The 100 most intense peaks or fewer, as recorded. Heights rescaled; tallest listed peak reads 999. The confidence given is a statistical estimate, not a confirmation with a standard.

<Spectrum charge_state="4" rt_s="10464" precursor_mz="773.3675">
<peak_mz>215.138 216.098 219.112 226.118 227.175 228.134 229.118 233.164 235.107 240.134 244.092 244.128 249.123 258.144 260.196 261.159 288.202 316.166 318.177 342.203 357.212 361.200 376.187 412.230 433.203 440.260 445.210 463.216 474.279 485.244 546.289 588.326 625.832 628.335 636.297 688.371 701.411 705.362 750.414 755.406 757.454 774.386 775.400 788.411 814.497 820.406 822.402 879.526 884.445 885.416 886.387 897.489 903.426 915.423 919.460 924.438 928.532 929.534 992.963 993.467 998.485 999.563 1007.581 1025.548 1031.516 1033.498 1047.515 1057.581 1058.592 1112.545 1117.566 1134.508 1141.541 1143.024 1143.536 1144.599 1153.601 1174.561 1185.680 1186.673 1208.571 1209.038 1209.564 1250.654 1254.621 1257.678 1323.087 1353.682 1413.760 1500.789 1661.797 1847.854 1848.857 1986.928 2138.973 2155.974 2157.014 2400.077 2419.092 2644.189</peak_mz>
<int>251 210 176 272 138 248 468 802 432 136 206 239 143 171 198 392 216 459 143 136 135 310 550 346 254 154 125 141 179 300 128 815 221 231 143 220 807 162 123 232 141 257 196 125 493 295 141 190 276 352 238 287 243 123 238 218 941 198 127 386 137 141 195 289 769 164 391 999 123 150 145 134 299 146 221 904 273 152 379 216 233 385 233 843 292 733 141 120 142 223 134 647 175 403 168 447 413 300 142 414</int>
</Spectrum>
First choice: VSFLDIMEGNHGESNC[+57.0215]DKENLINIWR
P(correct): 99%
Not ruled out: none
Formula: C132H204N38O44S2
Monoisotopic mass: 3089.4335 Da
Precursor mass error: +2.4 ppm
Share of listed intensity explained: 33%
Cleavages seen: 14 of 25
Taxon: Schistosoma mansoni
Observed mass: 3089.441 Da
Marked peaks:
ion	m/z
b3-H2O	316.166
int LDI	342.203
y2	361.200
int FLD	376.187
int SFLD	463.216
y3	474.279
y4	588.326
y5	701.411
b7-H2O	788.411
y6	814.497
y13-H2O 2+	822.402
y15-H2O 2+	915.423
y15 2+	924.438
y7	928.532
y7 isotope	929.534
y16 2+	992.963
y8	1057.581
y8 isotope	1058.592
y19-NH3 2+	1134.508
y19 2+	1143.024
y19 2+ isotope	1143.536
y9	1185.680
y13	1661.797
y15	1847.854
y15 isotope	1848.857
y18-NH3	2138.973
y18	2155.974
y22	2644.189

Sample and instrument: The sample under study is from Schistosoma mansoni. The sample: material: male posterior third (back end); time: adult, 45 days after mouse infection; sex: male. Protease for the digest: trypsin.